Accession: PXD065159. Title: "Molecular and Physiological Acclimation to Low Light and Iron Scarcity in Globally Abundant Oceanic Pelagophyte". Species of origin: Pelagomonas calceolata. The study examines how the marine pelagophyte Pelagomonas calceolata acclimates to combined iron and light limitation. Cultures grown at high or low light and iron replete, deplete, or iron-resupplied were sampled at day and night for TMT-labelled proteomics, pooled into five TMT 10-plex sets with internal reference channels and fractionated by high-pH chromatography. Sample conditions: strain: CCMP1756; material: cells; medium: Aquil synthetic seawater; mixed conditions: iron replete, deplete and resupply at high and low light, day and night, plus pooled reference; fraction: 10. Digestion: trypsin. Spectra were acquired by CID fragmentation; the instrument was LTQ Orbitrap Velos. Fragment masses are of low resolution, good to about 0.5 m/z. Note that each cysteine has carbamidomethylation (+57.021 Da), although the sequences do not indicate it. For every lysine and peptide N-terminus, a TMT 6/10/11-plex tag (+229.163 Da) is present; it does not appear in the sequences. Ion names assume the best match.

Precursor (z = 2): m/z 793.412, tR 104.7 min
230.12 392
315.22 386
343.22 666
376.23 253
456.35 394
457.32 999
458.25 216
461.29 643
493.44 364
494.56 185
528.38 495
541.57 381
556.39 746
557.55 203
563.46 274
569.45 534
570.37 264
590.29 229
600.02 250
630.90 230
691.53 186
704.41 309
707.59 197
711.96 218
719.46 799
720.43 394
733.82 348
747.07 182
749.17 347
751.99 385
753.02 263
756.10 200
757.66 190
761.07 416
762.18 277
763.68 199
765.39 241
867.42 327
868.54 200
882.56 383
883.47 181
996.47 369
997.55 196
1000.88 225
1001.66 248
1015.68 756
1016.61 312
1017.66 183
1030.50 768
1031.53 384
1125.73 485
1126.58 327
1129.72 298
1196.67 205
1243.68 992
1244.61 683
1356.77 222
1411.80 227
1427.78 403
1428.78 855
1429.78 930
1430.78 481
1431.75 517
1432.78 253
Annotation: y5 at 461.29 | y6 at 590.29 | y7 at 704.41 | y8 at 867.42 | y9 at 1030.50 | y10 at 1129.72 | y11 at 1243.68 | b1 at 343.22 | b2 at 457.32 | b3 at 556.39 | b4 at 719.46 | b5 at 882.56 | b6 at 996.47 | b7 at 1125.73 | b8 at 1196.67 | b11 at 1411.80 | a1 at 315.22 | a3 at 528.38 | a4 at 691.53 | b2 M+1 at 458.25 | b3 M+1 at 557.55 | b4 M+1 at 720.43 | y8 M+1 at 868.54 | b5 M+1 at 883.47 | b6 M+1 at 997.55 | y9 M+1 at 1031.53 | b7 M+1 at 1126.58 | y11 M+1 at 1244.61
Top hit: INVYYNEATGGR (0.99)
Mods: only the fixed ones | Elemental formula: C67[13C]4H109N18[15N]O22 | Calculated monoisotopic mass: 1584.8099 Da | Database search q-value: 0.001 | Measured neutral mass: 1584.809 Da | Order not fixed by the main ion series: T9-G11